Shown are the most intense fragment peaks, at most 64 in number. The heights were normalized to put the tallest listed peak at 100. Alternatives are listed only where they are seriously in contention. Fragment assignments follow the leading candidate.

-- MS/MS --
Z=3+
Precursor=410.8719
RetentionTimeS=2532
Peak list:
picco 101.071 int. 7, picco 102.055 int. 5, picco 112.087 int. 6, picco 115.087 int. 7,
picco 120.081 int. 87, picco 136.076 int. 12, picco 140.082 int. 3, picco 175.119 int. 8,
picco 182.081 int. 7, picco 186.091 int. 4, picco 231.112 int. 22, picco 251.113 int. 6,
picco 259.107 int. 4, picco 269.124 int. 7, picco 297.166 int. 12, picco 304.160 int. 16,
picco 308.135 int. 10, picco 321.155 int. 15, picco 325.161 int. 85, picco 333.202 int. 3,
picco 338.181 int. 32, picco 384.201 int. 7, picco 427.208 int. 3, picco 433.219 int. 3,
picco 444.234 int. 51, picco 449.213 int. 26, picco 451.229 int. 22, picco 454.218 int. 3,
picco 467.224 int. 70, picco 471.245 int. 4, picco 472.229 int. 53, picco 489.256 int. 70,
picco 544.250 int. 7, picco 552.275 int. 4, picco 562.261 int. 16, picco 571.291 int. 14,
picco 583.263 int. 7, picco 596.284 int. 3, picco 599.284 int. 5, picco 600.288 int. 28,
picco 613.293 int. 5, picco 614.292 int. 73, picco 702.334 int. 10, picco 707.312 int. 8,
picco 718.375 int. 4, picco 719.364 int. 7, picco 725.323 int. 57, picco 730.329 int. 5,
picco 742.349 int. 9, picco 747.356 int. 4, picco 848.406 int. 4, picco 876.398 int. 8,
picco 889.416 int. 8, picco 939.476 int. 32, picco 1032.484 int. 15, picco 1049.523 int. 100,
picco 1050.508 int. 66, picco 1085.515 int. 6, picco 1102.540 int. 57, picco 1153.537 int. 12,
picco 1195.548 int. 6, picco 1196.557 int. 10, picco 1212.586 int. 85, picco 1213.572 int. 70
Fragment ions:
- a1, 101.071
- imm. E, 102.055
- imm. R-NH3, 112.087
- imm. F, 120.081
- imm. Y, 136.076
- y1, 182.081
- y2-NH3, 321.155
- b3-NH3, 325.161
- y2, 338.181
- int. FER, 433.219
- y3-H2O, 449.213
- y3, 467.224
- b4-H2O, 471.245
- b4-NH3, 472.229
- b4, 489.256
- y4-H2O, 596.284
- b5-NH3, 600.288
- y4, 614.292
- y5-NH3, 725.323
- y5, 742.349
- b6-NH3, 747.356
- b7-NH3, 876.398
- y6, 889.416
- b8, 1049.523
- y8-NH3, 1085.515
- y8, 1102.540
Peptide candidates:
1. QGRFQFERY | near certain, 99%
Elemental formula: C56H79N17O15 | Theoretical neutral mass: 1229.5942 Da | Error: -0.2 ppm | Explained intensity: 59% | Bonds covered: 7 of 8 | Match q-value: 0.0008 | Protein: E3 ubiquitin-protein ligase UBR2 (UBR2, Q8IWV8) | Residues: 455-463

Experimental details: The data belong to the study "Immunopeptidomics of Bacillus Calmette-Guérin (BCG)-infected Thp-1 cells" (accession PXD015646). Recorded for this sample: organism: Homo sapiens infected with Mycobacterium bovis BCG; strain: THP-1; material: macrophage-like cells (PMA-differentiated); treatment: infection with BCG-GFP; extract: HLA class I-bound peptides (W6/32 immunoprecipitation); fraction: pooled even HPLC fractions. Note that the peptides were measured with no protease digestion. Instrument used: Orbitrap Fusion Lumos.